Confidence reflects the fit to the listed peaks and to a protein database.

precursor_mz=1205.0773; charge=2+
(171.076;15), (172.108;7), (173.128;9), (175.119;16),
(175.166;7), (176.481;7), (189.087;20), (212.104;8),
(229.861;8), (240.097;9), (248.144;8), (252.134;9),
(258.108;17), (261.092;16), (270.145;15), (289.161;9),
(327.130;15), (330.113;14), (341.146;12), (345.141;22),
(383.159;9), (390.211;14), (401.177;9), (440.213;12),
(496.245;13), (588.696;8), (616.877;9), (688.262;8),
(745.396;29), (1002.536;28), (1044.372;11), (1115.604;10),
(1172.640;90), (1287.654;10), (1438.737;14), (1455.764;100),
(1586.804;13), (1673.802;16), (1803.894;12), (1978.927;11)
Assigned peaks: 1455.764 [y(17)]; 1172.640 [y(14)]; 745.396 [y(9)]; 1002.536 [y(12)]; 345.141 [b(4)-H2O]; 189.087 [b(2)]; 258.108 [b(3)-H2O]; 175.119 [y(1)]; 261.092 [int(ME)]; 1673.802 [y(19)]; 171.076 [b(2)-H2O]; 1438.737 [y(17)-NH3]; 390.211 [y(4)]; 1586.804 [y(18)]; 341.146 [int(PADG)]; 1115.604 [y(13)]; 1287.654 [y(15)]; 289.161 [y(3)]
Call: STSSLMESMPADGISGIGGLGATGGR (confidence 0.90)
PTMs: none | Formula: C97H165N29O38S2 | Monoisotopic mass: 2408.1312 Da | Mass error: +3.7 ppm | Backbone bonds with an ion: 12 of 25 | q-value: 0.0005 | Protein: Uncharacterized protein (CHLRE_11g467950v5, A0A2K3D829) | Protein positions: 497-522 | Organism: Chlamydomonas reinhardtii | Neutral mass: 2408.140 Da | Residues the ladder does not order: S1-T2, S3-E7, P10-A11, S15-I17, G18-A22

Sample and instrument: The sample is from Chlamydomonas reinhardtii. Experimental condition: strain: M32; genotype: wild type; material: isolated cilia. enzyme=trypsin. Spectra were recorded on Q Exactive HF using HCD fragmentation.